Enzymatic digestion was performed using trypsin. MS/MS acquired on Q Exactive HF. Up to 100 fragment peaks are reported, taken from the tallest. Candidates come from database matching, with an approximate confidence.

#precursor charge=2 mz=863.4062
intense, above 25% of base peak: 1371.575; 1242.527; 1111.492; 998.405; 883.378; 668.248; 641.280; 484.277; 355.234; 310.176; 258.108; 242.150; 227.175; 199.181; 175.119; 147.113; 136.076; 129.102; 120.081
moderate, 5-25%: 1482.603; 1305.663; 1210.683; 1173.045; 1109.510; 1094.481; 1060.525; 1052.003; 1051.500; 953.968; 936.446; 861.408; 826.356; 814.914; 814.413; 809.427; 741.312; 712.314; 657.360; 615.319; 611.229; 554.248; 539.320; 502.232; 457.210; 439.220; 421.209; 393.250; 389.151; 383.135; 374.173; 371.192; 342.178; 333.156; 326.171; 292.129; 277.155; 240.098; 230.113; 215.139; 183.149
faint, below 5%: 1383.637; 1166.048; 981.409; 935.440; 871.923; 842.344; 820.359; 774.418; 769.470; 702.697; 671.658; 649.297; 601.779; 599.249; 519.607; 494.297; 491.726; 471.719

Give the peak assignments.
147.113 [y1 +K], 310.176 [y2 +Y], 439.220 [y3 +E], 554.248 [y4 +D], 641.280 [y5 +S], 712.314 [y6 +A], 826.356 [y7 +N], 883.378 [y8 +G], 998.405 [y9 +D], 1111.492 [y10 +I], 1242.527 [y11 +M], 1371.575 [y12 +E], 227.175 [b2 +LL], 355.234 [b3 +Q], 484.277 [b4 +E], 615.319 [b5 +M], 129.102 [y1-H2O], 421.209 [y3-H2O], 1482.603 [y13-NH3], 741.312 [y13-H2O++], 199.181 [a2], 230.113 [int(QE-CO)], 240.098 [int(QE-H2O)], 242.150 [int(LQ)], 258.108 [int(QE)], 371.192 [int(LQE)], 374.173 [int(EMI)], 389.151 [int(QEM)], 502.232 [int(LQEM)], 136.076 [imm(Y)]

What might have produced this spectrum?
- LLQEMIDGNASDEYK | 99%

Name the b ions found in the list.
b2, b3, b4 and b5.

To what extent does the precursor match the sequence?
The calculated value is m/z 863.4036, and the resulting error is +3.0 ppm.